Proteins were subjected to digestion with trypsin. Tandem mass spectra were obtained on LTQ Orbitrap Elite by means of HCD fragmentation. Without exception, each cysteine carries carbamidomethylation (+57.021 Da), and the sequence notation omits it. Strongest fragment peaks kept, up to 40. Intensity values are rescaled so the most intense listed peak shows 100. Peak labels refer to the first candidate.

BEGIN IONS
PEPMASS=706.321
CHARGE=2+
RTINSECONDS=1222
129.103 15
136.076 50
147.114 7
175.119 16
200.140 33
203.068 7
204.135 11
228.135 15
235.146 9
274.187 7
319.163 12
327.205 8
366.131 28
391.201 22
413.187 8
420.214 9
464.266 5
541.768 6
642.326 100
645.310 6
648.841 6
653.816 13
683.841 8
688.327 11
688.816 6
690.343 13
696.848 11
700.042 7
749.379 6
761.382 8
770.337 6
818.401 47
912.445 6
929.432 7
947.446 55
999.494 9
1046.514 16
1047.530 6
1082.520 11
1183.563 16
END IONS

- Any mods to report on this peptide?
  No, nothing to report.

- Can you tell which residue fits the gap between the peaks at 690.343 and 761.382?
  Observed 71.039, residue mass 71.037, matched to alanine (A).

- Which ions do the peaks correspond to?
  imm Y 136.076, y1 175.119, b2 203.068, y2 274.187, b3 366.131, y6 690.343, y7 761.382, y8 818.401, y9-18 929.432, y9 947.446, y10 1046.514

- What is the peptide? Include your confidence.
  SDYVEGASEAEVR
Confidence in the match: very strong